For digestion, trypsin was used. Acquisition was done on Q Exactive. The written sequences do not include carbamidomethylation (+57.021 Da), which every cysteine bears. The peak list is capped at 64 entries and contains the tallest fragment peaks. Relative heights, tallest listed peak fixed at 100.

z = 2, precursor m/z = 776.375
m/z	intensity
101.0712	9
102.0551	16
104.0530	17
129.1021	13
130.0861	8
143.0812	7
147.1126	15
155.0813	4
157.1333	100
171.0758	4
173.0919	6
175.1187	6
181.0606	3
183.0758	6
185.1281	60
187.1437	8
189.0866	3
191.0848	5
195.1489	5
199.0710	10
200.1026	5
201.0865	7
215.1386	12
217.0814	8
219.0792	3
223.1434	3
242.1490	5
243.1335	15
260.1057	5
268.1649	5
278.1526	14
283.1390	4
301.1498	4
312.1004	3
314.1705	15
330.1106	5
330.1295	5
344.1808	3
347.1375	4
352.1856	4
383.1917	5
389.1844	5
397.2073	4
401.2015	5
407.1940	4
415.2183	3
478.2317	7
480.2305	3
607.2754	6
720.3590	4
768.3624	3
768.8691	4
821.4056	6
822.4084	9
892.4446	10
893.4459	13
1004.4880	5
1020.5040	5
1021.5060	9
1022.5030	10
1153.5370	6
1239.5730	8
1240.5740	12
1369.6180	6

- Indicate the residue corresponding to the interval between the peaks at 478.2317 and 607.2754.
  It works out to 129.0437, which fits glutamate (E) (residue mass 129.0426).

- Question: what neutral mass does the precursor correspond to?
  Result 1550.735 Da; calc: (m/z − 1.00728) × 2.

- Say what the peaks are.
  101.07 = Q immonium, 102.06 = E immonium, 104.05 = M immonium, 129.10 = y1-H2O, 130.09 = y1-NH3, 147.11 = y1, 155.08 = AT-H2O internal, 157.13 = a2, 173.09 = AT internal, 183.08 = EA-H2O internal, 185.13 = b2, 187.14 = TL-CO internal, 189.09 = ES-CO internal, 191.08 = SM-CO internal, 199.07 = ES-H2O internal, 200.10 = QA internal, 201.09 = EA internal, 215.14 = TL internal, 217.08 = ES internal, 219.08 = SM internal, 243.13 = LE internal, 260.11 = MQ internal, 278.15 = y2, 283.14 = QAT-H2O internal, 301.15 = QAT internal, 314.17 = b3, 330.13 = EAE internal, 344.18 = TLE internal, 347.14 = SMQ internal, 383.19 = b4-H2O, 389.18 = y3-H2O, 401.20 = b4, 407.19 = y3, 415.22 = ATLE internal, 478.23 = y4, 607.28 = y5, 720.36 = y6, 821.41 = y7, 892.44 = y8, 1020.50 = y9

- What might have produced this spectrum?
  ALESMQATLEAEMK
Confidence: very strong

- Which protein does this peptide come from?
  BMA-MYO-3 (Bma-myo-3, A0A1P6BIP7), residues 1607 to 1620.

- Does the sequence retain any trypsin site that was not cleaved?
  It has none.

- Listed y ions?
  y1, y2, y3, y4, y5, y6, y7, y8 and y9.